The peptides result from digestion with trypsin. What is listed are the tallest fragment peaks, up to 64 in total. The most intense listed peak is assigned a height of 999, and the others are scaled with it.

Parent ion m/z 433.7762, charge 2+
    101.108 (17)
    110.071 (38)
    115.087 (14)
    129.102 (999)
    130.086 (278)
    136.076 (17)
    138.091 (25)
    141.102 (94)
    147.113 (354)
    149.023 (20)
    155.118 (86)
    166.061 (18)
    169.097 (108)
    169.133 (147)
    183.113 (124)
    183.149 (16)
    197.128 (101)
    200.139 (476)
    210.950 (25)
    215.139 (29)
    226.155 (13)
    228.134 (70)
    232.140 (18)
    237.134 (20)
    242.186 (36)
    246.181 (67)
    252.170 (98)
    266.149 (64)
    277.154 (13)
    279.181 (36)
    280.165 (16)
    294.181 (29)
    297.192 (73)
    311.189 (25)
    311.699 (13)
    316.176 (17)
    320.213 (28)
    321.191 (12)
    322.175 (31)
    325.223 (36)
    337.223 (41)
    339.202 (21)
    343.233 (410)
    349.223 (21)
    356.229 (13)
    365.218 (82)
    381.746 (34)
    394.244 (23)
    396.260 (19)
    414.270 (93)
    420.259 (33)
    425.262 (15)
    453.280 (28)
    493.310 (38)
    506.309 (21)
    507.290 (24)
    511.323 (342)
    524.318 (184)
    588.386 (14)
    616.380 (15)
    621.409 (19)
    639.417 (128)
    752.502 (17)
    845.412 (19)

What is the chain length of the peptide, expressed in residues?
Peptide length = 8 residues.

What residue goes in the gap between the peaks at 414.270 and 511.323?
The observed gap, 97.053, agrees with the residue mass of proline (P), 97.053.

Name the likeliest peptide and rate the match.
- NLKPAPVK [near certain]

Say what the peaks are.
y1-H2O = 129.102 | a2 = 200.139 | y3 = 343.233 | y1 = 147.113 | y5 = 511.323 | y1-NH3 = 130.086 | b5 = 524.318 | PV-CO internal = 169.133 | y6 = 639.417 | PA internal = 169.097 | PV internal = 197.128 | PA-CO internal = 141.102 | y4 = 414.270 | PAPV internal = 365.218 | KPA internal = 297.192 | b2 = 228.134 | y2 = 246.181 | PAP internal = 266.149 | LK internal = 242.186 | y3-H2O = 325.223 | b4 = 453.280 | y6(2+) = 320.213 | b6(2+) = 311.189 | b5-NH3 = 507.290 | KPAP internal = 394.244 | b3-NH3 = 339.202 | b5-H2O = 506.309 | y4-H2O = 396.260 | imm(K) = 101.108 | y7 = 752.502 | precursor-NH3(2+) = 425.262 | KP internal = 226.155 | b3 = 356.229 | y6-NH3(2+) = 311.699

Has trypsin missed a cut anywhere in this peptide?
There are none.

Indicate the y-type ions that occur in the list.
y1, y2, y3, y4, y5, y6 and y7.

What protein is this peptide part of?
Alpha-1-macroglobulin (A1m, Q63041), residues 1465 to 1472 (other genes whose proteins hold it: 1).

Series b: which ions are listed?
b2, b3, b4, b5 and b6.